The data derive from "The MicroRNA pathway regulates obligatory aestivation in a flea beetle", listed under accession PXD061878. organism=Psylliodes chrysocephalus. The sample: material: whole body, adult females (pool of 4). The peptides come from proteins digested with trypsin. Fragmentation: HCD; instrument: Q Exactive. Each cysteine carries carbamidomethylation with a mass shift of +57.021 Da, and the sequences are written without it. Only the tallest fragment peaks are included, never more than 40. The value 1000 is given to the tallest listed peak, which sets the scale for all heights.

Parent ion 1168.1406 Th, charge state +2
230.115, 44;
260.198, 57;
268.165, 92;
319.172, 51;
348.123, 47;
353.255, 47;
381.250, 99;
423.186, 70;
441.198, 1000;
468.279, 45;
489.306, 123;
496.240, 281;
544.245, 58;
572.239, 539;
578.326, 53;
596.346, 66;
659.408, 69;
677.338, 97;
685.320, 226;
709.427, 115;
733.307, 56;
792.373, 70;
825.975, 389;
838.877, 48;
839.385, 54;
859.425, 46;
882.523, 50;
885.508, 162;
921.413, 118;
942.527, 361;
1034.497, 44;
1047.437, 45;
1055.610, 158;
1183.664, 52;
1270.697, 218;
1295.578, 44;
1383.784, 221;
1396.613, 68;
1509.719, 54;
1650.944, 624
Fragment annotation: y2 260.198, y4 489.306, y6 659.408, y8 885.508, y9 942.527, y10 1055.610, y11 1183.664, y12 1270.697, y13 1383.784, y16 1650.944, y16^2 825.975, y17^2 882.523, b4 441.198, b5 572.239, b6 685.320, b4-H2O 423.186, a5 544.245, TQ internal 230.115, LPG internal 268.165, TDM internal 348.123, LPGI internal 381.250, PGILS internal 468.279
Suggested sequence: [-17.0265]-QITDMLPGILSQLGPEGITQLK
Estimated confidence: very likely
Mods: cyclisation to pyroglutamate on the N-terminus
Share of listed intensity explained: 78%
Bonds covered: 12 of 21
Source protein: Transcription factor BTF3 (PSYICH_LOCUS15410, A0A9P0GMB0)
Position in protein: 93-114
Taxon: Psylliodes chrysocephalus
Residues the ladder does not order: Q1-D4, P7-I9, P15-E16, G17-I18, T19-Q20, L21-K22